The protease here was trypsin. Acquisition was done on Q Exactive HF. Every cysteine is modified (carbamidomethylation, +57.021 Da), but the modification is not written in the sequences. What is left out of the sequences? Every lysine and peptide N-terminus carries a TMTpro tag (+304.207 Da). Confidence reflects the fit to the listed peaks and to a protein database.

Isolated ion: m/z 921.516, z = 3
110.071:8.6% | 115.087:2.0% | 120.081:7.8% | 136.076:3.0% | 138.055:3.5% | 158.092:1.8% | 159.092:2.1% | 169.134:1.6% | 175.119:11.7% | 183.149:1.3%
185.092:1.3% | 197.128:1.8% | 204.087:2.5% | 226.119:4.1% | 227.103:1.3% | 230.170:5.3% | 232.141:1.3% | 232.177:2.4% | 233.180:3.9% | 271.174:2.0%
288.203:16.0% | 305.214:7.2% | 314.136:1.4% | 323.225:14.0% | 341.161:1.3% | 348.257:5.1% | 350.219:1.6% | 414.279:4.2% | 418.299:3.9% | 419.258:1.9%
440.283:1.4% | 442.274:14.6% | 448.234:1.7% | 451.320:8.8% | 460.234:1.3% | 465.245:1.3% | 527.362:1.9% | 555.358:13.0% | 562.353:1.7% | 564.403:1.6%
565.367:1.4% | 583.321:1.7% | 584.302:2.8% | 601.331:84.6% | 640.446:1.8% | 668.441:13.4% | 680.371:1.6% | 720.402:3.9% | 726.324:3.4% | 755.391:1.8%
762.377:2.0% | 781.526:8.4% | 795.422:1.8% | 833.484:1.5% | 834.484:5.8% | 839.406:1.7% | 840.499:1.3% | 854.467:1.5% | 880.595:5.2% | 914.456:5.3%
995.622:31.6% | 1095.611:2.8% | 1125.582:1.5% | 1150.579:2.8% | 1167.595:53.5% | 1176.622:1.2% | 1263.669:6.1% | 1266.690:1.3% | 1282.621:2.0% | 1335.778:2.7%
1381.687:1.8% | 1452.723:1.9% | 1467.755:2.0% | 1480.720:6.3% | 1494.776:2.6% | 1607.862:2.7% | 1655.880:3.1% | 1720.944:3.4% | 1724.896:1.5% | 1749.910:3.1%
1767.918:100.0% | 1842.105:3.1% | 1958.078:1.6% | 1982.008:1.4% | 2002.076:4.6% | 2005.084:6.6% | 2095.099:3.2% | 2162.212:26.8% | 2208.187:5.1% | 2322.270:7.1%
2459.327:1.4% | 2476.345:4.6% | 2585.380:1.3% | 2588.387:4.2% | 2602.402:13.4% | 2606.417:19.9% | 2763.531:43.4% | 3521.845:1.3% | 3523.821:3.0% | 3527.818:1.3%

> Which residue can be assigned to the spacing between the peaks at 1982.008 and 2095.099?
The gap amounts to 113.091; the matching residue is leucine or isoleucine (L/I) at residue mass 113.084.

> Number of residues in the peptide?
Residue count: 21.

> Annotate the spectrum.
* 110.071 = Imm-H
* 120.081 = Imm-F
* 158.092 = y1-NH3
* 159.092 = Imm-W
* 175.119 = y1
* 185.092 = internal-PS
* 271.174 = y2-NH3
* 288.203 = y2
* 305.214 = intact tag
* 314.136 = internal-PTD
* 341.161 = internal-PWG
* 414.279 = a1
* 442.274 = b1
* 527.362 = a2
* 555.358 = b2
* 583.321 = y5-H2O
* 584.302 = y5-NH3
* 601.331 = y5
* 640.446 = a3
* 668.441 = b3
* 680.371 = internal-PLRPTD
* 781.526 = b4
* 880.595 = b5
* 914.456 = y8
* 995.622 = b6
* 1263.669 = y11-NH3
* 1335.778 = b9
* 1467.755 = y13-NH3
* 1749.910 = y15-H2O
* 1767.918 = y15
* 1982.008 = y17
* 2095.099 = y18
* 2162.212 = b16
* 2208.187 = y19

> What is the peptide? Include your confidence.
HLILVDPWGFPLRPTDPSEIR (99%)

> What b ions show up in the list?
b1, b2, b3, b4, b5, b6, b9 and b16.

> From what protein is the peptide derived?
(Lyso)-N-acylphosphatidylethanolamine lipase (Abhd4, A0A8I6ADA8), residues 201 to 221.

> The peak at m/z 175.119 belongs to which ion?
m/z 175.119: y1, the last residue (R), charge 1+.

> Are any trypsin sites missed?
It has none.